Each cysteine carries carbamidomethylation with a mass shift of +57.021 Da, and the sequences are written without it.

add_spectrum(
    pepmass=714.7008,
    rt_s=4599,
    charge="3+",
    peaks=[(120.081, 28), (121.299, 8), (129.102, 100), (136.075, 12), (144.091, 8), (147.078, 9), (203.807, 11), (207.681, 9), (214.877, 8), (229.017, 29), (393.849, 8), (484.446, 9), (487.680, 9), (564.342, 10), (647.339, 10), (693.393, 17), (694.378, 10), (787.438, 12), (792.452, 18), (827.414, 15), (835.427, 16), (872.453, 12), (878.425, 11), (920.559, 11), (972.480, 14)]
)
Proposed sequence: KASWSSLSMDEKVELYRI
Assignment confidence: strong
Formula: C95H152N24O30S
Monoisotopic mass: 2141.0827 Da
Precursor error: -1.0 ppm
Matched intensity: 23%
Bond coverage: 6 of 17
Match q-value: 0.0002
From protein: Cytochrome c oxidase subunit 4 isoform 1, mitochondrial (COX4I1, P13073)
Residues: 67-84
Order not fixed by the main ion series: K1-S3, S5-E11, L15-I18
Peak annotations:
y4+	564.342
y5+	693.393
y6+	792.452
y7+	920.559
y14++	835.427
b3++	144.091
imm. Y	136.075

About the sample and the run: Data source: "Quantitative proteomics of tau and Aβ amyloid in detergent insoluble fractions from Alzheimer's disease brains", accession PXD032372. Organism(s): Homo sapiens. The sample: material: frontal cortex; clinical group: Alzheimer's disease. Proteolytic enzyme: Lys-N. Acquisition details: instrument Orbitrap Eclipse, fragmentation HCD.